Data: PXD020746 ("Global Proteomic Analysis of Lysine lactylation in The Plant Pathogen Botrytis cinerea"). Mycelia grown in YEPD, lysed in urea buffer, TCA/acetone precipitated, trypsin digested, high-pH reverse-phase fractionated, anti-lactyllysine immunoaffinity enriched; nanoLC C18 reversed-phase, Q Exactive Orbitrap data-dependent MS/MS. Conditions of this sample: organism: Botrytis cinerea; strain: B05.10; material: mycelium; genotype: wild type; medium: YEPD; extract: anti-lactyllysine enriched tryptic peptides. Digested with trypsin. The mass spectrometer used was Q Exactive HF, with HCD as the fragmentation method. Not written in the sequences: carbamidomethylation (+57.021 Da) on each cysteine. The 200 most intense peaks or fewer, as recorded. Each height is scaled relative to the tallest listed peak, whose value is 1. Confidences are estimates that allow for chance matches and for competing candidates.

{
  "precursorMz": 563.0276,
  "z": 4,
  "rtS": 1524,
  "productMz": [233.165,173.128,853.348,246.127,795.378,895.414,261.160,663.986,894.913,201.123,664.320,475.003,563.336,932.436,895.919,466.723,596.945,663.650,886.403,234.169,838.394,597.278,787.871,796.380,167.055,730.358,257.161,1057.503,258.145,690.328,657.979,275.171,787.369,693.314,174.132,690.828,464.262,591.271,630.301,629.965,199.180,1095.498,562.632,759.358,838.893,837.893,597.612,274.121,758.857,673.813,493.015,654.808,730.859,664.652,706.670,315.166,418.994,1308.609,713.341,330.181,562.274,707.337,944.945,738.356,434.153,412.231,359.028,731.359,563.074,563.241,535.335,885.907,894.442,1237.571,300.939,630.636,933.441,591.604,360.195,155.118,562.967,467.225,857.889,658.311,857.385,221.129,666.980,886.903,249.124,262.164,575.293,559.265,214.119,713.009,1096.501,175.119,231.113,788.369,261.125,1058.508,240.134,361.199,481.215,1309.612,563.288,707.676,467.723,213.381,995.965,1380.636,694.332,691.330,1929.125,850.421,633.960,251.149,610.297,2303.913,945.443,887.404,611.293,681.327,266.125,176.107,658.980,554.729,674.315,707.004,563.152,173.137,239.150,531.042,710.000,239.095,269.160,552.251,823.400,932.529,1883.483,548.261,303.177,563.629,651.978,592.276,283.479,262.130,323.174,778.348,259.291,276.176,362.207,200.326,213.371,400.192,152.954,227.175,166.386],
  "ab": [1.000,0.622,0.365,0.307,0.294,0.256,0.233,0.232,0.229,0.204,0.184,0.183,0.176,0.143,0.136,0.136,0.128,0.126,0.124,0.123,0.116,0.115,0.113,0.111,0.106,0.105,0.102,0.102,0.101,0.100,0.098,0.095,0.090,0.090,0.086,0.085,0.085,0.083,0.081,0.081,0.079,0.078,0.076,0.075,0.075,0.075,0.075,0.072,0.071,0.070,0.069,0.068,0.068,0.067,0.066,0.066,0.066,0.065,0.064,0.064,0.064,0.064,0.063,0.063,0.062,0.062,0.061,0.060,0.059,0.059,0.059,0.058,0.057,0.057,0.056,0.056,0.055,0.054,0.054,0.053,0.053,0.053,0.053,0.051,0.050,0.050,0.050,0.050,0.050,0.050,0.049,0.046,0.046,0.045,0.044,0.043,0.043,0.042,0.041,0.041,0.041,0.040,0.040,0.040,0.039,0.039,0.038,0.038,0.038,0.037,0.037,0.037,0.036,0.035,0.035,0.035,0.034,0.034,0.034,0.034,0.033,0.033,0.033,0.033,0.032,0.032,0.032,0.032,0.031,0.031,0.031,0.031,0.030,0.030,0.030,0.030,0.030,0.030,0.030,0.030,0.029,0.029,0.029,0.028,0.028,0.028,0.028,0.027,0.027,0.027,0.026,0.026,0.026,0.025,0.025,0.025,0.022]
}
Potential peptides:
#1 LFTVNTGHAAAAYHGYYHQK (prob. 99%)
Formula: C104H145N29O28
Calculated monoisotopic mass: 2248.0814 Da
Precursor error: -0.0 ppm
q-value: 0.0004
Observed mass: 2248.081 Da
Ion assignments:
| m/z | ion |
|---|---|
| 214.12 | int(AAA) |
| 233.17 | a2 |
| 234.17 | a2 iso1 |
| 257.16 | y2-H2O |
| 258.15 | y2-NH3 |
| 261.16 | b2 |
| 262.16 | b2 iso1 |
| 266.13 | int(GHA) |
| 275.17 | y2 |
| 276.18 | y2 iso1 |
| 315.17 | int(TVN) |
| 362.21 | b3 |
| 412.23 | y3 |
| 466.72 | y7++ |
| 467.23 | y7++ iso1 |
| 467.72 | y7++ iso2 |
| 575.29 | y4 |
| 596.95 | y16+++ |
| 597.28 | y16+++ iso1 |
| 597.61 | y16+++ iso2 |
| 629.97 | y17+++ |
| 630.30 | y17+++ iso1 |
| 630.64 | y17+++ iso2 |
| 654.81 | y11++ |
| 663.65 | y18+++ |
| 663.99 | y18+++ iso1 |
| 664.32 | y18+++ iso2 |
| 664.65 | y18+++ iso3 |
| 690.33 | y12++ |
| 690.83 | y12++ iso1 |
| 691.33 | y12++ iso2 |
| 738.36 | y5 |
| 758.86 | y13++ |
| 759.36 | y13++ iso1 |
| 778.35 | y6-NH3 |
| 787.37 | y14++ |
| 787.87 | y14++ iso1 |
| 788.37 | y14++ iso2 |
| 795.38 | y6 |
| 796.38 | y6 iso1 |
| 885.91 | y16-H2O++ |
| 886.40 | y16-NH3++ |
| 886.90 | y16-NH3++ iso1 |
| 887.40 | y16-NH3++ iso2 |
| 894.91 | y16++ |
| 895.41 | y16++ iso1 |
| 895.92 | y16++ iso2 |
| 932.44 | y7 |
| 933.44 | y7 iso1 |
| 1095.50 | y8 |
| 1096.50 | y8 iso1 |
| 1237.57 | y10 |
| 1308.61 | y11 |
| 1309.61 | y11 iso1 |